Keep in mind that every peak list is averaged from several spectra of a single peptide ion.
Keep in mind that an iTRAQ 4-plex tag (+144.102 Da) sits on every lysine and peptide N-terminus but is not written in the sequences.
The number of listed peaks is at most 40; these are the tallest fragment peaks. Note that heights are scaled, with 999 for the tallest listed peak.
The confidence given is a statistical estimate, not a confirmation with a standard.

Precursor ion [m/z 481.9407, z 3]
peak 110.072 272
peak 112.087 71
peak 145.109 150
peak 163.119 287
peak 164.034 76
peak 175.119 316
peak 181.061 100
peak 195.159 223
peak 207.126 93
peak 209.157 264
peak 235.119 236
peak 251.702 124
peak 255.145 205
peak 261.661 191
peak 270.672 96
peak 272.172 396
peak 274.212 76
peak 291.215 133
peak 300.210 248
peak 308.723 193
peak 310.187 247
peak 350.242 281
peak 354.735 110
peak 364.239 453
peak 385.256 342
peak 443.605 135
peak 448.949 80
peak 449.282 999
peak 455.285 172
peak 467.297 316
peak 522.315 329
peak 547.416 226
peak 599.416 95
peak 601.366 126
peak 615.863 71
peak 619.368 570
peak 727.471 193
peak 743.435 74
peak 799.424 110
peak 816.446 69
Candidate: KLS[Phospho]QPHLPR
P(correct): 99%
PTMs: phosphorylation on S3
Chemical formula: C56[13C]6H107N18[15N]2O17P
Calculated mass: 1442.8003 Da
Matched intensity: 66%
Bond coverage: 6 of 8
Marked peaks:
110.072,immonium H
112.087,immonium R-NH3
145.109,tag ion
175.119,y1
207.126,internal PH-CO
209.157,b1^2
235.119,internal PH
255.145,y2-NH3
261.661,y4^2
272.172,y2
300.210,b3-H3PO4^2
310.187,y5^2
364.239,b4-H3PO4^2
385.256,y3
449.282,precursor-H3PO4^3
522.315,y4
599.416,b3-H3PO4
619.368,y5
727.471,b4-H3PO4
816.446,y7-H3PO4

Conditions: Taxon: Mus musculus. MS2 fragmentation method: HCD.